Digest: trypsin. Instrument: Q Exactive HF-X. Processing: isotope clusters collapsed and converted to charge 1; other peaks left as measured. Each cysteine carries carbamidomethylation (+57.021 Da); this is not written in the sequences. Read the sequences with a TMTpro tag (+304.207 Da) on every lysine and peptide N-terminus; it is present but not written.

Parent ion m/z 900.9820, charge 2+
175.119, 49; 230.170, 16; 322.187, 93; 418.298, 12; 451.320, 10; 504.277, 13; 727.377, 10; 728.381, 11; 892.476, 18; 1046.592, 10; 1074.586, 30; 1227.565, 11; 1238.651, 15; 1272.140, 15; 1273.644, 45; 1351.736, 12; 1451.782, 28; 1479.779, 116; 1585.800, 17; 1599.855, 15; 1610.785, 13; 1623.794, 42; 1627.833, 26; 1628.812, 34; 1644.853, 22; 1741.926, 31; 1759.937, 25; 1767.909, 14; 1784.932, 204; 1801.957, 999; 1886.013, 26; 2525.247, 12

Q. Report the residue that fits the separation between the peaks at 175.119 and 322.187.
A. The step is 147.068; phenylalanine (F) has residue mass 147.068 and matches it.

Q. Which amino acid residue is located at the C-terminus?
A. It is arginine (R).

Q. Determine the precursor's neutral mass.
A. Taking the proton mass 1.00728 off the m/z and then multiplying by 2 gives 1799.949 Da.

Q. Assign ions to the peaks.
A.
175.119  y1
322.187  y2
727.377  y5
1227.565  y9
418.298  b1
1074.586  b6
1479.779  b9
1046.592  a6
1451.782  a9
892.476  prec-NH3 2+

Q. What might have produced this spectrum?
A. LRENQEYLEFR, almost certain

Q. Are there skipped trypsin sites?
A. 1 (after R2).

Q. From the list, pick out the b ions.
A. b1, b6 and b9.

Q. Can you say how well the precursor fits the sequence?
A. theoretical_mz=900.9818; error=+0.2 ppm.

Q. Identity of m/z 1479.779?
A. At m/z 1479.779: b9, corresponding to the first 9 residues (LRENQEYLE), charge 1+.